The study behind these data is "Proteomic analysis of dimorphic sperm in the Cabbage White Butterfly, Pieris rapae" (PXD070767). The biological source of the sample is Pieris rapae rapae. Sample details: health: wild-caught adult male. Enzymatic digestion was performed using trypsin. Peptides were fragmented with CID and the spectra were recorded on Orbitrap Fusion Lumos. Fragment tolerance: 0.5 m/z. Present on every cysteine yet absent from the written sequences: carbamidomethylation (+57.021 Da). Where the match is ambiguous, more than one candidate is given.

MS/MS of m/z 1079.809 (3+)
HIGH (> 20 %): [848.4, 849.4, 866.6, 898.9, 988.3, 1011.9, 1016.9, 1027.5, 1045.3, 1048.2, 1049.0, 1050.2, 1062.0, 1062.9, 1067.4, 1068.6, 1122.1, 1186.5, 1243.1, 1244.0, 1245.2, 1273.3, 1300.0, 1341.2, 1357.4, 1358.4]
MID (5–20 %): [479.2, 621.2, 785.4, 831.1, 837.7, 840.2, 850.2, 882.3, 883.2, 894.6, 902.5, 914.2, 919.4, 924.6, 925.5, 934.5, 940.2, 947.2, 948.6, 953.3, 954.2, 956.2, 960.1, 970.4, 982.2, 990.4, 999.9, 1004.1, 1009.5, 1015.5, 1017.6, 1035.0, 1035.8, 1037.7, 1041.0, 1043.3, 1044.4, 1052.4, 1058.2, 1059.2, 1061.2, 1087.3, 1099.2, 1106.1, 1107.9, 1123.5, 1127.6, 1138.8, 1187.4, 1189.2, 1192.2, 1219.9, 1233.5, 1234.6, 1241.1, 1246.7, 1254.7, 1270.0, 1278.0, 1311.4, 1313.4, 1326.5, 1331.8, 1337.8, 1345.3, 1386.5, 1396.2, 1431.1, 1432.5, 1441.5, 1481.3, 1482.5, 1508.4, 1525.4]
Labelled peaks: y16++ 956.2; y18++ 1049.0; y20++ 1186.5; y21++ 1244.0; y22++ 1300.0; y24++ 1431.1; y26++ 1525.4; b8-H2O 848.4
ID: STSTFDINQFADLTPEEFDTM[Oxidation]N[Deamidated]GFKPHM
Confidence: very low, 35%
Lower-ranked matches: STSTFDINQFADLTPEEFDTM[Oxidation]NGFKPHM picked at isotope +1 (very low, 20%); STSTFDINQFADLTPEEFDTMN[Deamidated]GFKPHM[Oxidation] (very low, 15%); something else (very low, 30%)